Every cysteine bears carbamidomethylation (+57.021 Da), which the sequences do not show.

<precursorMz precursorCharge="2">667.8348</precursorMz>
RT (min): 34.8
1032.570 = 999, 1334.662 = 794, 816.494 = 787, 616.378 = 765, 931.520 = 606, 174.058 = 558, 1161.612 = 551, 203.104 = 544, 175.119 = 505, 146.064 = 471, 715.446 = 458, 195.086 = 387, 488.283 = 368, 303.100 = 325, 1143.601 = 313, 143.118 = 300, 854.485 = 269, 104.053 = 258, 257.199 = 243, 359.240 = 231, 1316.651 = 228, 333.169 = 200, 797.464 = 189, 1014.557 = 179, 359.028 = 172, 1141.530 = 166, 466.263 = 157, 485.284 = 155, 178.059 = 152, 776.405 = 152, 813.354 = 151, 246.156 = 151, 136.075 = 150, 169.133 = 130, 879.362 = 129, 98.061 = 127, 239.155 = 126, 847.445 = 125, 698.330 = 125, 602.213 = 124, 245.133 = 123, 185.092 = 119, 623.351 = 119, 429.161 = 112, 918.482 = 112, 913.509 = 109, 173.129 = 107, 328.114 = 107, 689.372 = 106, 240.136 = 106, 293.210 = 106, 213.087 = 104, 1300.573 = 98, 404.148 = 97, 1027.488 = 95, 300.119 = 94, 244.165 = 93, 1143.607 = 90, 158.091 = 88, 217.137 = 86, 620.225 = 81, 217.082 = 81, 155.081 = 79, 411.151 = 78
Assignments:
mz,ion
175.12,y1
246.16,y2
359.24,y3
488.28,y4
616.38,y5
715.45,y6
816.49,y7
931.52,y8
466.26,y8(2+)
1032.57,y9
1161.61,y10
174.06,b1
303.10,b2
404.15,b3
620.23,b5
158.09,y1-NH3
913.51,y8-H2O
1014.56,y9-H2O
1143.60,y10-H2O
602.21,b5-H2O
146.06,a1
1334.66,precursor
217.08,int. TD
104.05,M immonium
Leading candidate: [Acetyl]-METDTVKEIAR (0.99)
Modified residues: acetylation on the N-terminus
Calculated mass: 1333.6548 Da
Intensity explained: 60%
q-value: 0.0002
Neutral mass: 1333.655 Da
Residues the ladder does not order: none

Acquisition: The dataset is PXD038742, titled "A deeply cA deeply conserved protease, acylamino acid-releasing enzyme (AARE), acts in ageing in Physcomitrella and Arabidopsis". Sample conditions: organism: Physcomitrella patens. Digestion: trypsin. Acquired on Q Exactive.